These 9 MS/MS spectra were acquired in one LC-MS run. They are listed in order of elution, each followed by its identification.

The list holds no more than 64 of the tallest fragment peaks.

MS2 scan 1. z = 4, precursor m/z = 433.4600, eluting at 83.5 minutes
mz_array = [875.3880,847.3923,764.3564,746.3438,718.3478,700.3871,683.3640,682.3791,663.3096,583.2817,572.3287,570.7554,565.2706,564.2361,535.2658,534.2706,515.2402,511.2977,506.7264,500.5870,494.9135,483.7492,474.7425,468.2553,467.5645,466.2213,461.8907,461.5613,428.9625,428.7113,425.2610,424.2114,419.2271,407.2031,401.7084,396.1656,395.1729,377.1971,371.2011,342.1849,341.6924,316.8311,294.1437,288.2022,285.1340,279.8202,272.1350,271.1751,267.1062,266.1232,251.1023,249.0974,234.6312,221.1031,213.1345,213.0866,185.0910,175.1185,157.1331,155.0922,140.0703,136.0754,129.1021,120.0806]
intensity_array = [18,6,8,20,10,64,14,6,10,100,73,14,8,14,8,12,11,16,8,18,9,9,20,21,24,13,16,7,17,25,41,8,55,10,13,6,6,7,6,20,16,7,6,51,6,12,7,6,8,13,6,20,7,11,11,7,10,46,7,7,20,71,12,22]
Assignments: [(583.2817, "b(5)-H2O"), (572.3287, "y(4)"), (136.0754, "imm. Y"), (700.3871, "y(5)"), (419.2271, "y(6)^2"), (288.2022, "y(2)"), (175.1185, "y(1)"), (425.2610, "y(3)"), (428.7113, "precursor-H2O^4"), (467.5645, "y(10)^3"), (120.0806, "imm. F"), (468.2553, "b(4)-H2O"), (249.0974, "int EH-H2O"), (746.3438, "b(6)-H2O"), (342.1849, "y(5)-NH3^2"), (474.7425, "y(7)-H2O^2"), (500.5870, "y(11)^3"), (875.3880, "b(7)-H2O"), (428.9625, "precursor-NH3^4"), (683.3640, "y(5)-NH3"), (564.2361, "int RDYE"), (570.7554, "b(9)-H2O^2"), (266.1232, "int HQ"), (534.2706, "y(12)^3"), (279.8202, "y(6)^3"), (213.1345, "y(3)^2"), (483.7492, "y(7)^2"), (267.1062, "int EH"), (764.3564, "b(6)"), (506.7264, "b(8)-H2O^2"), (213.0866, "b(2)-H2O"), (272.1350, "int RD"), (234.6312, "b(4)-H2O^2"), (285.1340, "int FH"), (371.2011, "int VRD"), (271.1751, "y(2)-NH3")]
Sequence: ETVRDYEHQFHLR with an M+1 precursor 90%
Monoisotopic mass: 1728.8332 Da; Matched intensity: 77%; Cleavages seen: 10 of 12

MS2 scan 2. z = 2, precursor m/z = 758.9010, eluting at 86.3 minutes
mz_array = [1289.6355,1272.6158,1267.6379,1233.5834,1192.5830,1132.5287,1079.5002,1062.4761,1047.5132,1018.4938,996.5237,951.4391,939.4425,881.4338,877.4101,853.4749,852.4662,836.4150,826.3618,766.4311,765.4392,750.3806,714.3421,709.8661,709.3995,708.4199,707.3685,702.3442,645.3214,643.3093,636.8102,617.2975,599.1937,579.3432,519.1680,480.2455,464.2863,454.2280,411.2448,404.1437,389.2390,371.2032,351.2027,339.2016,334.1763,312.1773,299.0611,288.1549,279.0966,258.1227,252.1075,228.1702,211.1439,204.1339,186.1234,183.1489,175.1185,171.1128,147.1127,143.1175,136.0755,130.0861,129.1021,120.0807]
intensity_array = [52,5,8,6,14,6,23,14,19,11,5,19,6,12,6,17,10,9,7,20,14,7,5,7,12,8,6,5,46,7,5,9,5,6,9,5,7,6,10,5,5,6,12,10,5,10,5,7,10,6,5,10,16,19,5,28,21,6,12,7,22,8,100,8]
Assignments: [(129.1021, "y(1)-H2O"), (1289.6355, "y(11)"), (645.3214, "y(11)^2"), (1079.5002, "y(9)"), (951.4391, "y(8)"), (204.1339, "y(2)"), (211.1439, "b(2)-NH3"), (1192.5830, "y(10)"), (1062.4761, "y(9)-NH3"), (351.2027, "y(3)"), (147.1127, "y(1)"), (339.2016, "int PLQ"), (228.1702, "b(2)"), (836.4150, "y(7)"), (120.0807, "imm. F"), (130.0861, "y(1)-NH3"), (464.2863, "y(4)"), (454.2280, "b(8)-NH3^2"), (707.3685, "y(6)"), (186.1234, "y(2)-H2O"), (636.8102, "y(11)-NH3^2"), (334.1763, "y(3)-NH3"), (1272.6158, "y(11)-NH3")]
Sequence: VKPLQDQ[+0.9840]NELFGK 90% / VKPLQDQN[+0.9840]ELFGK 10%
Localization is not certain.
Monoisotopic mass: 1515.7933 Da; Precursor mass error: -3.9 ppm; Matched intensity: 52%; Cleavages seen: 10 of 12

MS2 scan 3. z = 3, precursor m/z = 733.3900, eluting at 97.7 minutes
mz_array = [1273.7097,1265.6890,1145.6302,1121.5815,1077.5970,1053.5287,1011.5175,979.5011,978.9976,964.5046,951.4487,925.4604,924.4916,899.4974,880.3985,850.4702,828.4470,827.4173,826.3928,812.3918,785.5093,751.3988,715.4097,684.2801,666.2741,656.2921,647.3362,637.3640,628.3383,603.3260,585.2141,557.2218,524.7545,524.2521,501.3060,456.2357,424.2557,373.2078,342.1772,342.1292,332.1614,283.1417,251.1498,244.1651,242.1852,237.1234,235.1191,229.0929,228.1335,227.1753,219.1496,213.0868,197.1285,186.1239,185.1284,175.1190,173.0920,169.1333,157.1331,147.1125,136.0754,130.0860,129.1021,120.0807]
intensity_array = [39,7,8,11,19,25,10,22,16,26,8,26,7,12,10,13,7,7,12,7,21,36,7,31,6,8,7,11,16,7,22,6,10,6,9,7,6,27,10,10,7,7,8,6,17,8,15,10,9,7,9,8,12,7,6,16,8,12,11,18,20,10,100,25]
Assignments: [(129.1021, "y(1)-H2O"), (1273.7097, "y(11)"), (751.3988, "y(6)"), (373.2078, "y(3)"), (964.5046, "y(8)"), (925.4604, "b(9)"), (979.5011, "y(18)^2+i"), (585.2141, "int PDEGGE"), (136.0754, "imm. Y"), (1077.5970, "y(9)"), (147.1125, "y(1)"), (242.1852, "b(2)"), (978.9976, "y(18)^2"), (850.4702, "y(7)"), (826.3928, "b(8)"), (637.3640, "y(11)^2"), (1121.5815, "b(11)"), (130.0860, "y(1)-NH3"), (342.1292, "int PDE"), (501.3060, "y(4)"), (647.3362, "y(5)-NH3"), (424.2557, "int PVLN")]
Sequence: LKPDEGGEVPVLNVSYKPQ[+0.9840]K 99%
Monoisotopic mass: 2197.1630 Da; Precursor mass error: -6.8 ppm; Matched intensity: 52%; Cleavages seen: 10 of 19

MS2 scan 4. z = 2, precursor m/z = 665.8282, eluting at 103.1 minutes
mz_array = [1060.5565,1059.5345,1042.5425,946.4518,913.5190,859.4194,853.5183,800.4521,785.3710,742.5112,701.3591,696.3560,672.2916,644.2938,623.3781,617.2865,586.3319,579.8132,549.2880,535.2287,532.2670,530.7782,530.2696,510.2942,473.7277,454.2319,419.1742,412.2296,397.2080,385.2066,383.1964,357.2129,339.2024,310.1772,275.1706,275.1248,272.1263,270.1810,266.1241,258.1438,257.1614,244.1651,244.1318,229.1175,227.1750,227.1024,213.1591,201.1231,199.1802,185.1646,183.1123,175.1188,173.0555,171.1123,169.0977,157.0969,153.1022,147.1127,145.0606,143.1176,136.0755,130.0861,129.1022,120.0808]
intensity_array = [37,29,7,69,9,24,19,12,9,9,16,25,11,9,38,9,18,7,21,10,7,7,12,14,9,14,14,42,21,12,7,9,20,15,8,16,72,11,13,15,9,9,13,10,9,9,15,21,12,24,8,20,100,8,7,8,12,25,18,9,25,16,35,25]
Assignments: [(173.0555, "b(1)"), (272.1263, "b(2)"), (946.4518, "y(7)"), (412.2296, "y(3)"), (129.1022, "y(1)-H2O"), (1059.5345, "y(8)"), (120.0808, "imm. F"), (147.1127, "y(1)"), (696.3560, "y(5)"), (136.0755, "imm. Y"), (859.4194, "y(6)"), (185.1646, "int VL-CO"), (549.2880, "y(4)"), (201.1231, "int LS"), (145.0606, "a(1)"), (130.0861, "y(1)-NH3"), (275.1248, "int HH"), (213.1591, "int VL"), (258.1438, "y(2)-NH3"), (454.2319, "b(4)-H2O"), (266.1241, "int HQ"), (244.1318, "a(2)"), (385.2066, "b(3)"), (530.2696, "y(8)^2"), (535.2287, "int SYFH"), (473.7277, "y(7)^2"), (357.2129, "a(3)"), (617.2865, "b(5)-H2O"), (257.1614, "y(2)-H2O"), (275.1706, "y(2)"), (183.1123, "int LS-H2O"), (532.2670, "y(4)-NH3")]
Sequence: [+43.0058]-EVLSYFHHQK 99%
Monoisotopic mass: 1329.6466 Da; Precursor mass error: -3.6 ppm; Matched intensity: 64%; Cleavages seen: 9 of 9

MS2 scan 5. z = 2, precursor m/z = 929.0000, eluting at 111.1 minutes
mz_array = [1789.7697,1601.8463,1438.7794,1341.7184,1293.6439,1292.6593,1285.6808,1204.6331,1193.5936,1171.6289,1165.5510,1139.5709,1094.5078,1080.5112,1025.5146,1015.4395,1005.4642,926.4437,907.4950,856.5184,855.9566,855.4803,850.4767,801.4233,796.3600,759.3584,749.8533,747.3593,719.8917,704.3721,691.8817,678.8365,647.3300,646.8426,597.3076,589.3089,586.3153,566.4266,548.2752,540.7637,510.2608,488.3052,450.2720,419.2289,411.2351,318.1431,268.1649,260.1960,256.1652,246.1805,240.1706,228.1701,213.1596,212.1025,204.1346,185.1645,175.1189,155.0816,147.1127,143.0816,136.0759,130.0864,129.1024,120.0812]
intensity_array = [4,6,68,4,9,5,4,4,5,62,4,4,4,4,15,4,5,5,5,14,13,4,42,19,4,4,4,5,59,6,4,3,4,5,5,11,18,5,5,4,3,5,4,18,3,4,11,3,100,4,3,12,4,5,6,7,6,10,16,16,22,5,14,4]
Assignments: [(256.1652, "b(2)"), (1438.7794, "y(13)"), (1171.6289, "y(10)"), (719.8917, "y(13)^2"), (850.4767, "y(7)"), (136.0759, "imm. Y"), (801.4233, "y(14)^2"), (586.3153, "y(10)^2"), (419.2289, "b(3)"), (143.0816, "b(1)"), (147.1127, "y(1)"), (129.1024, "y(1)-H2O"), (855.9566, "b(15)^2"), (228.1701, "a(2)"), (589.3089, "int PGLPSH"), (268.1649, "int PGL"), (155.0816, "int PG"), (185.1645, "int LV-CO"), (704.3721, "int PQHELV"), (1601.8463, "y(14)"), (488.3052, "y(4)"), (130.0864, "y(1)-NH3"), (1341.7184, "y(12)"), (213.1596, "int LV"), (318.1431, "int YPG"), (246.1805, "y(2)")]
Sequence: [+43.0058]-VIYPGLPSHPQHELVK 99%
Monoisotopic mass: 1855.9945 Da; Precursor mass error: -4.9 ppm; Matched intensity: 74%; Cleavages seen: 9 of 15

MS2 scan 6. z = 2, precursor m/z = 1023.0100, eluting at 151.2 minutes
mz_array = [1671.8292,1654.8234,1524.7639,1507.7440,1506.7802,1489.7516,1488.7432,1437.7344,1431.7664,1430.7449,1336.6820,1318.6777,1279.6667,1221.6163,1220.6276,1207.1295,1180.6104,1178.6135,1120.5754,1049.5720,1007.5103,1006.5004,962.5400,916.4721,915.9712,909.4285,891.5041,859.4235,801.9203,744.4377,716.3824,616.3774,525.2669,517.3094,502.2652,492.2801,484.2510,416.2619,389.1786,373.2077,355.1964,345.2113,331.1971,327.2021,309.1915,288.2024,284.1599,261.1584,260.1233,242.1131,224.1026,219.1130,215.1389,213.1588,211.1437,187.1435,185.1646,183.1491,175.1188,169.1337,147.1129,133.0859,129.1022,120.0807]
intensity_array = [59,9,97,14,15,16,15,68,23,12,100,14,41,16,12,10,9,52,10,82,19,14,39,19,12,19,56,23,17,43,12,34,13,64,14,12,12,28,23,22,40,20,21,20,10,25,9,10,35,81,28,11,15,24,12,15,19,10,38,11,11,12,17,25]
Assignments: [(1336.6820, "y(12)"), (1524.7639, "y(14)"), (1049.5720, "y(9)"), (242.1131, "b(3)-H2O"), (1437.7344, "y(13)"), (517.3094, "y(4)"), (1671.8292, "y(15)"), (891.5041, "y(7)"), (1178.6135, "y(10)"), (744.4377, "y(6)"), (1279.6667, "y(11)"), (355.1964, "b(4)-H2O"), (962.5400, "y(8)"), (175.1188, "y(1)"), (260.1233, "b(3)"), (616.3774, "y(5)"), (416.2619, "y(3)"), (120.0807, "imm. F"), (288.2024, "y(2)"), (373.2077, "b(4)"), (345.2113, "a(4)"), (215.1389, "int TI"), (187.1435, "int TI-CO"), (502.2652, "b(5)-H2O"), (1318.6777, "y(12)-H2O"), (1507.7440, "y(14)-NH3"), (219.1130, "int AF"), (261.1584, "int IF")]
Sequence: ASTIFSTGTESAFQVTQIR with an M+1 precursor 90%
Monoisotopic mass: 2043.0273 Da; Matched intensity: 68%; Cleavages seen: 16 of 18

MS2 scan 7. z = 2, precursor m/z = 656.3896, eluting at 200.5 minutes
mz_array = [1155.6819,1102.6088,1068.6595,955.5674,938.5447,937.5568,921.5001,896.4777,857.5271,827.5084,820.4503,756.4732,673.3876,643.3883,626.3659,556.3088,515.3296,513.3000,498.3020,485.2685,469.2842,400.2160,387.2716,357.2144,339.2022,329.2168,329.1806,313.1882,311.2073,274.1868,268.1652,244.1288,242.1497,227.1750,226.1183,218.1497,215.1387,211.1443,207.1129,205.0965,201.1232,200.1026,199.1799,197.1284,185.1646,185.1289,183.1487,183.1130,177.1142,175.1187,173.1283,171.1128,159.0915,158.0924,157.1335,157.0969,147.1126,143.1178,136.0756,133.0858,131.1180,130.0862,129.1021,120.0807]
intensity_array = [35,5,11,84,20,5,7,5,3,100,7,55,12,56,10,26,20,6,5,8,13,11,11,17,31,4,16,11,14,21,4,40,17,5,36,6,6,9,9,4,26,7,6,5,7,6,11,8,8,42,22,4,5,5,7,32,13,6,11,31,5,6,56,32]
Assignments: [(827.5084, "y(7)"), (955.5674, "y(8)"), (129.1021, "a(1)"), (643.3883, "y(5)"), (756.4732, "y(6)"), (175.1187, "y(1)"), (244.1288, "b(2)"), (226.1183, "b(2)-H2O"), (1155.6819, "y(10)"), (157.0969, "b(1)"), (339.2022, "b(3)-H2O"), (556.3088, "b(5)"), (201.1232, "int SL"), (173.1283, "int SL-CO"), (274.1868, "y(2)"), (515.3296, "y(4)"), (938.5447, "y(8)-NH3"), (242.1497, "int LQ"), (357.2144, "b(3)"), (329.1806, "int SLQ"), (387.2716, "y(3)"), (1068.6595, "y(9)"), (400.2160, "int SLQA"), (313.1882, "int LQA"), (626.3659, "y(5)-NH3"), (485.2685, "b(4)"), (183.1130, "int SL-H2O"), (157.1335, "int AI-CO"), (200.1026, "int QA"), (185.1289, "int AI"), (158.0924, "y(1)-NH3"), (498.3020, "y(4)-NH3"), (329.2168, "a(3)")]
Sequence: [+43.0058]-ISLQAIQQLVR 99%
Monoisotopic mass: 1310.7670 Da; Precursor mass error: -1.8 ppm; Matched intensity: 76%; Cleavages seen: 10 of 10

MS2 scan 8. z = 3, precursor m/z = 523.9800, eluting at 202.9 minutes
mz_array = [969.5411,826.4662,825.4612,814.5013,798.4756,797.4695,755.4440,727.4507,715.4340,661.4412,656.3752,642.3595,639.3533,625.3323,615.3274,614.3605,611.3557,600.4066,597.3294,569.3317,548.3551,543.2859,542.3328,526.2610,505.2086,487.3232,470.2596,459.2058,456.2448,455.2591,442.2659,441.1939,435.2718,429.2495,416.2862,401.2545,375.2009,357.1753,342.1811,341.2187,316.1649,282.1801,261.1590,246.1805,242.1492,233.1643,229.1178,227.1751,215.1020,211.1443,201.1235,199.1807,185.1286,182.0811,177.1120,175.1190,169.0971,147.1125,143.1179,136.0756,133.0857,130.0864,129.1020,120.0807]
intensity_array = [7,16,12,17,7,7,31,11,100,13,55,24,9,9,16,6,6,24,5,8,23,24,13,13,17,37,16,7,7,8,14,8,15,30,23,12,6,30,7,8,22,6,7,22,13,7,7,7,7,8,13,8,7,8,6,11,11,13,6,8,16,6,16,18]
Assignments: [(715.4340, "y(7)"), (656.3752, "b(6)"), (487.3232, "y(5)"), (755.4440, "b(7)"), (429.2495, "b(4)"), (357.1753, "int DIAG"), (600.4066, "y(6)"), (642.3595, "int PAFLNV"), (416.2862, "y(4)"), (246.1805, "y(2)"), (316.1649, "int PAF"), (120.0807, "imm. F"), (814.5013, "y(8)"), (129.1020, "y(1)-H2O"), (147.1125, "y(1)"), (242.1492, "int IAG"), (542.3328, "b(5)"), (201.1235, "int DI-CO"), (401.2545, "a(4)"), (169.0971, "int PA"), (727.4507, "a(7)"), (639.3533, "b(6)-NH3"), (211.1443, "b(2)"), (341.2187, "int AGLV"), (261.1590, "int FL"), (798.4756, "y(8)-NH3+i"), (229.1178, "int DI"), (969.5411, "b(9)"), (185.1286, "int IA"), (215.1020, "int VD"), (233.1643, "int FL-CO"), (797.4695, "y(8)-NH3"), (375.2009, "int FLN"), (130.0864, "y(1)-NH3"), (282.1801, "b(3)")]
Sequence: IPAFLNVVDIAGLVK with an M+1 precursor 90%
Monoisotopic mass: 1567.9338 Da; Matched intensity: 66%; Cleavages seen: 12 of 14

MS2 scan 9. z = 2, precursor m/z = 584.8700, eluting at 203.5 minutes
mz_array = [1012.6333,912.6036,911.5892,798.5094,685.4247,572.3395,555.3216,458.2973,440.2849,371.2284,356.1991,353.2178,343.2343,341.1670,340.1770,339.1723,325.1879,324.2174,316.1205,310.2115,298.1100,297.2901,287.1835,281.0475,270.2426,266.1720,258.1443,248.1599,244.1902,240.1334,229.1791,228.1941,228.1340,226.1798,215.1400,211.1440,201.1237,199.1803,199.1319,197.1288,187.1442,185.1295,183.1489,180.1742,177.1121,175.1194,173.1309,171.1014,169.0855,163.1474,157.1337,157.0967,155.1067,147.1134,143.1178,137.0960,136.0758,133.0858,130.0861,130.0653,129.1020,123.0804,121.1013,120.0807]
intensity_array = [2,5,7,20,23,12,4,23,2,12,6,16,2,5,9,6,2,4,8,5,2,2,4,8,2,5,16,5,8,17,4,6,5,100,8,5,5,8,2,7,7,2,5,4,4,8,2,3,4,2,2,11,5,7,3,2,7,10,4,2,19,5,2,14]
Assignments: [(685.4247, "y(6)"), (458.2973, "y(4)"), (798.5094, "y(7)"), (129.1020, "a(1)"), (240.1334, "b(2)-H2O"), (258.1443, "b(2)"), (353.2178, "b(3)-H2O"), (371.2284, "b(3)"), (572.3395, "y(5)"), (157.0967, "b(1)"), (147.1134, "y(1)"), (911.5892, "y(8)"), (248.1599, "y(2)"), (130.0861, "y(1)-NH3"), (325.1879, "int LNP"), (1012.6333, "y(9)"), (440.2849, "y(4)-H2O"), (343.2343, "a(3)")]
Sequence: [+43.0058]-LTLILNPLTK 90%
Monoisotopic mass: 1167.7227 Da; Precursor mass error: +2.3 ppm; Matched intensity: 38%; Cleavages seen: 8 of 9

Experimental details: Sample origin: Homo sapiens. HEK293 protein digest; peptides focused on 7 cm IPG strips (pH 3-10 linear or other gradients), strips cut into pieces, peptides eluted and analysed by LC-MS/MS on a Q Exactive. Sample details: run type: fraction series; strain: HEK293; material: cells; dose: 250 µg peptide; fraction: 05. Proteolysis was carried out with trypsin. The fragmentation method was HCD.